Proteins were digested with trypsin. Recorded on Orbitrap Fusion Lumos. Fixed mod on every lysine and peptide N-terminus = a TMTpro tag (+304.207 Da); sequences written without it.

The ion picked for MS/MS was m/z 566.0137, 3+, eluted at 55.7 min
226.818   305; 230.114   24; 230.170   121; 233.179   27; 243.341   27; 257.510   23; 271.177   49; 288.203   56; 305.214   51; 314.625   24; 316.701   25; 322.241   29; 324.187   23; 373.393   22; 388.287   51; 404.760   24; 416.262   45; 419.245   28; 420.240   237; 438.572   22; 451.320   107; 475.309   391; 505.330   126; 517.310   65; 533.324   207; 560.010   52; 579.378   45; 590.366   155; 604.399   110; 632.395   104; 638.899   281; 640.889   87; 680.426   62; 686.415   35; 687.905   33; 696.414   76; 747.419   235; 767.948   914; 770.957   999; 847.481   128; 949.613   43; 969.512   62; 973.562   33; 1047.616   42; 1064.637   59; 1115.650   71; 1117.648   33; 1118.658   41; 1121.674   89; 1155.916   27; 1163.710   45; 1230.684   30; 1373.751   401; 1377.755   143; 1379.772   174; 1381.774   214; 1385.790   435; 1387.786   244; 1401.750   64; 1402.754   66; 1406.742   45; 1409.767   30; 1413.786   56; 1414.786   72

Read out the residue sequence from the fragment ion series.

At charge 3+, a precursor m/z of 566.0137 gives a neutral mass of 1695.019 Da.

y ladder from the C-terminus, baseline water + proton = 19.018:
y2 288.203: +269.185 = maybe L/I + R; order not shown
y3 416.262: +128.059 = Q
y4 517.310: +101.048 = T
y5 949.613: +432.303 = K(+304.21)
y6 1064.637: +115.024 = D
y7 1163.710: +99.073 = V
Between the last y ion and the whole peptide (MH+): 532.32 = maybe D + L/I, or E + V, or M + P, after taking off the terminal +304.21; order not shown

b ladder, read from the N-terminal end, beginning with a proton (1.007):
b1 420.240: +419.233 = D with the terminal +304.21
b2 533.324: +113.084 = L/I
b3 632.395: +99.071 = V
b4 747.419: +115.024 = D

Reading, N- to C-terminus: DLVDKTQ[gap 269.185] (unresolved stretches are given as masses). Read L as L or I.

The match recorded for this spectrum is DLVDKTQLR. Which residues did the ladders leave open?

269.185 Da is LR, whose residues add up to 269.185.
The whole peptide comes to 1695.018 Da, against 1695.019 measured.

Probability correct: 99%
Ions assigned: 271.177 y2-NH3, 288.203 y2, 305.214 whole tag, 416.262 y3, 420.240 b1, 475.309 y5^2, 505.330 a2, 517.310 y4, 533.324 b2, 560.010 precursor-H2O^3, 590.366 b5^2, 604.399 a3, 632.395 b3, 638.899 y8^2, 640.889 b6^2, 747.419 b4, 949.613 y5, 1047.616 y6-NH3, 1064.637 y6, 1163.710 y7